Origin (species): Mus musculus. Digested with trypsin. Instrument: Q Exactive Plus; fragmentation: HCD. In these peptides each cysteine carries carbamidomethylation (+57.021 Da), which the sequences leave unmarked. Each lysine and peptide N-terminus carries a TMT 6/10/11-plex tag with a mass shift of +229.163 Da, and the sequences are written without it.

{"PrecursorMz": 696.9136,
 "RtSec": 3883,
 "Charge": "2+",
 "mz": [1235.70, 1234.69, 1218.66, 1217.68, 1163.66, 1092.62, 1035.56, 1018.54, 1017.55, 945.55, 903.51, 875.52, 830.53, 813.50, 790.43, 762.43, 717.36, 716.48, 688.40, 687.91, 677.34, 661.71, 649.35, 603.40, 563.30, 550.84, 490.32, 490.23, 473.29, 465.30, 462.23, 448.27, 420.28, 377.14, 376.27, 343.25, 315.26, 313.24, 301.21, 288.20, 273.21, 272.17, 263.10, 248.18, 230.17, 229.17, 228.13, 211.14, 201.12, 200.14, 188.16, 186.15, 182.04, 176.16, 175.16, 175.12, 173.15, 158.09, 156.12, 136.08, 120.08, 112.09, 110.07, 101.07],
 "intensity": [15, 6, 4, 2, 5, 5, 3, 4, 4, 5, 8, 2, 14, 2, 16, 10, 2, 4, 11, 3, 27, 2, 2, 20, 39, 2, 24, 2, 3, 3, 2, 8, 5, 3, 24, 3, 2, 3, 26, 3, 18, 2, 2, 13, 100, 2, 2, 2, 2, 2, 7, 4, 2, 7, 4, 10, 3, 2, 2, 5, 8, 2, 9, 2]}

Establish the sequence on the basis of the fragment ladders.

With m/z 696.9136 and charge 2+, the precursor has a neutral mass of 1391.813 Da.

y ladder, read from the C-terminal end, beginning with water plus a proton (19.018):
y1 376.27: +357.25 = K(+229.16)
y2 490.32: +114.05 = N
y3 603.40: +113.08 = L/I
y4 716.48: +113.08 = L/I
y5 830.53: +114.05 = N
y6 945.55: +115.02 = D
y7 1092.62: +147.07 = F
Gap between the last y ion and the whole peptide (MH+): 300.20 = A with the terminal +229.16

b series | from N-terminus | start H+ (1.007):
b1 301.21: +300.20 = A with the terminal +229.16
b2 448.27: +147.06 = F
b3 563.30: +115.03 = D
b4 677.34: +114.04 = N
b5 790.43: +113.09 = L/I
b6 903.51: +113.08 = L/I
b7 1017.55: +114.04 = N
Spacing between the final b ion and MH+ minus water: 357.26 = K(+229.16)

The match is the peptide AFDNIINK. Its calculated mass is 1391.818 Da. The ladders do not distinguish L from I.

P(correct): 99%
Peak assignments: immonium F (120.08), int NI-CO (200.14), int NI (228.13), tag ion (230.17), int FD (263.10), a1 (273.21), b1 (301.21), y1 (376.27), int FDN (377.14), a2 (420.28), b2 (448.27), int FDNI (490.23), y2 (490.32), b3 (563.30), y3 (603.40), a4 (649.35), b4 (677.34), precursor-H2O++ (687.91), precursor-NH3++ (688.40), y4 (716.48), a5 (762.43), b5 (790.43), y5-NH3 (813.50), y5 (830.53), a6 (875.52), b6 (903.51), y6 (945.55), b7 (1017.55), y7 (1092.62)